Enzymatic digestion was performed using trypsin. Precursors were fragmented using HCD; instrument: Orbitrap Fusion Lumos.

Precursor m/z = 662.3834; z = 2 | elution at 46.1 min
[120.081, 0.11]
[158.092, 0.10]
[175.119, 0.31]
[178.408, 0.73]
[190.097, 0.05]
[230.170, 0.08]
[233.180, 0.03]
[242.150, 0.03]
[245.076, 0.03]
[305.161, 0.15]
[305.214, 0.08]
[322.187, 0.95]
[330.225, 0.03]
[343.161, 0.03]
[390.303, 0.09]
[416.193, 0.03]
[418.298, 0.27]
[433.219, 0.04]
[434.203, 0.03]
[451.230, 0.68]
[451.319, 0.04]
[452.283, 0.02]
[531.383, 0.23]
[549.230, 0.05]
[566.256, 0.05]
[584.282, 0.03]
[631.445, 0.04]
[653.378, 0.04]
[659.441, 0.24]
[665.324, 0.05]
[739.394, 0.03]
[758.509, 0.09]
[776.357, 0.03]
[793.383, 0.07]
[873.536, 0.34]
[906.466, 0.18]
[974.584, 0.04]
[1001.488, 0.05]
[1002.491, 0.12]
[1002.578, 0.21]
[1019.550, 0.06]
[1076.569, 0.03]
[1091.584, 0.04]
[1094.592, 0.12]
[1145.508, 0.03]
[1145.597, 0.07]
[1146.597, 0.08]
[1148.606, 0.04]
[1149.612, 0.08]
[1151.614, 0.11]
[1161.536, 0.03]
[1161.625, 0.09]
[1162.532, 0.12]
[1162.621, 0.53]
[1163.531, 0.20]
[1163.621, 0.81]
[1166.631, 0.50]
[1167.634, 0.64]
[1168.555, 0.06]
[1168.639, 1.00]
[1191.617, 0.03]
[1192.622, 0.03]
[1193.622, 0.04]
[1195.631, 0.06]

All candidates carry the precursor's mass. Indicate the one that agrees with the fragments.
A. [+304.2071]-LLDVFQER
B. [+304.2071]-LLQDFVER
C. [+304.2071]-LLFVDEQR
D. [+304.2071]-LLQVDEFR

[+304.2071]-LLQVDEFR, choice D.

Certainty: 99%
Peaks accounted for:
m/z 120.081: imm(F)
m/z 158.092: y1-NH3
m/z 175.119: y1
m/z 242.150: internal LQ
m/z 245.076: internal DE
m/z 305.161: y2-NH3
m/z 305.214: cleaved tag
m/z 322.187: y2
m/z 343.161: internal QVD
m/z 390.303: a1
m/z 418.298: b1
m/z 433.219: y3-H2O
m/z 434.203: y3-NH3
m/z 451.230: y3
m/z 531.383: b2
m/z 549.230: y4-NH3
m/z 566.256: y4
m/z 631.445: a3
m/z 653.378: parent-H2O²⁺
m/z 659.441: b3
m/z 665.324: y5
m/z 758.509: b4
m/z 776.357: y6-NH3
m/z 793.383: y6
m/z 873.536: b5
m/z 906.466: y7
m/z 974.584: a6
m/z 1002.578: b6